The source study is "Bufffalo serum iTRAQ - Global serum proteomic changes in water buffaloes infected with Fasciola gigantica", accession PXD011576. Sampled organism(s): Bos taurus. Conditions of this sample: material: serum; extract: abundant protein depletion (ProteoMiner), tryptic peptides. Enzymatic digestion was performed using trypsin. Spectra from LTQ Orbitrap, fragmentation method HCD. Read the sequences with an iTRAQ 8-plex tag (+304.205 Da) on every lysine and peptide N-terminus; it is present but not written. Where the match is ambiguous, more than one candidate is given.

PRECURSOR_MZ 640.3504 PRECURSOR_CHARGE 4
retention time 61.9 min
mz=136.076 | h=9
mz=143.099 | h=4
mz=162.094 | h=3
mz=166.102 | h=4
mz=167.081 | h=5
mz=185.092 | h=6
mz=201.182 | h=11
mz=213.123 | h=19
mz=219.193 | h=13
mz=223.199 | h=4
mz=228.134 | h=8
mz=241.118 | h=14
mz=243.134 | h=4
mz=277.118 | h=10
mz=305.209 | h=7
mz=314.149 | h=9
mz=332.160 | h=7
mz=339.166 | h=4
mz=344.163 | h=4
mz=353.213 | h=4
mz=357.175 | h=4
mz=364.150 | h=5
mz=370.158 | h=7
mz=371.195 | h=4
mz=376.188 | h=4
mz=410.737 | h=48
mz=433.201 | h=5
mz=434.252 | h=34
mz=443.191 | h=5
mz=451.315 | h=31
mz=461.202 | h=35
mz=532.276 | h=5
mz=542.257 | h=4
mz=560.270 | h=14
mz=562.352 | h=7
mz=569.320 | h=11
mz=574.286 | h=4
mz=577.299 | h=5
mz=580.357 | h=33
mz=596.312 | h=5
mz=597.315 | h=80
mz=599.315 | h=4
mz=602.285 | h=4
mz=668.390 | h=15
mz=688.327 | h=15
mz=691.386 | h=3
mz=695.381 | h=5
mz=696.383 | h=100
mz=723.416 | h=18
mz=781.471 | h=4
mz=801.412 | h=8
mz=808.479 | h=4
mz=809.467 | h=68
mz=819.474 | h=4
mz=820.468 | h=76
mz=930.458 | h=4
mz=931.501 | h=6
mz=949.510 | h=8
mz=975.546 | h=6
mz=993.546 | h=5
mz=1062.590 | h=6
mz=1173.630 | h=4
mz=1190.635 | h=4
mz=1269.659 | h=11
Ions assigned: 451.315 is y1, 580.357 is y2, 723.416 is y3, 820.468 is y4, 410.737 is y4^2, 949.510 is y5, 1062.590 is y6, 434.252 is b1, 597.315 is b2, 696.383 is b3, 809.467 is b4, 993.546 is b6, 1269.659 is b8, 562.352 is y2-H2O, 931.501 is y5-H2O, 1173.630 is y7-NH3, 975.546 is b6-H2O, 569.320 is a2, 668.390 is a3, 781.471 is a4, 167.081 is int(PS-H2O), 185.092 is int(PS), 213.123 is int(PE(me)-CO), 228.134 is int(VQ), 241.118 is int(PE(me)), 243.134 is int(LE), 277.118 is int(FE), 314.149 is int(PSF-H2O), 332.160 is int(PSF), 339.166 is int(EVQ-H2O), 357.175 is int(EVQ), 364.150 is int(SFE), 370.158 is int(EPE(me)), 376.188 is int(FEV), 461.202 is int(PSFE), 560.270 is int(PSFEV), 688.327 is int(PSFEVQ), 136.076 is immonium Y, 305.209 is whole tag
First choice: EYVLPSFEVQLEPE(me)EK (90%)
PTMs: methylation on E14
Calculated mass: 2557.3777 Da
Precursor error: -2.0 ppm
Share of listed intensity explained: 86%
Bond coverage: 12 of 15
Organism: Bos taurus
Measured neutral mass: 2557.372 Da
Residues the ladder does not order: P5-S6, F7-E8, V9-Q10